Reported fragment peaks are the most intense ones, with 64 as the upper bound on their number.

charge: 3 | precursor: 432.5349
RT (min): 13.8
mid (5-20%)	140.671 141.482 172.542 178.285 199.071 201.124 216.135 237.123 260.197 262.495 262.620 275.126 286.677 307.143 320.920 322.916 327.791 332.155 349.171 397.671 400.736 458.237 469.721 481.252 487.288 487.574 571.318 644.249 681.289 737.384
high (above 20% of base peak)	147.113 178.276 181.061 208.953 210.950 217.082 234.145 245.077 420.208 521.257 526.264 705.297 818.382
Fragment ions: 147.113 -> y(1)+ +K; 234.145 -> y(2)+ +S; 349.171 -> y(3)+ +D; 420.208 -> y(4)+ +A; 521.257 -> y(5)+ +T; 681.289 -> y(6)+ +C[Carbamidomethyl]; 469.721 -> y(8)++ +RT; 526.264 -> y(9)++ +L; 245.077 -> b(2)+ +DE; 216.135 -> y(2)-H2O+; 217.082 -> a(2)+
Candidate sequences: {"DELRTC[Carbamidomethyl]TADSK": "99%"}
Monoisotopic mass: 1294.5823 Da
Intensity explained: 43%
Backbone bonds with an ion: 8 of 10
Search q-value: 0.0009
Measured neutral mass: 1294.583 Da

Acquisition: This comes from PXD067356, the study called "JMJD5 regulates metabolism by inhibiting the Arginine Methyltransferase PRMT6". The study's record names Homo sapiens and Mus musculus. Sample conditions: genotype: JMJD5 catalytically dead mutant. Proteins were cut into peptides with trypsin. Instrument: Orbitrap Fusion Lumos; fragmentation: HCD.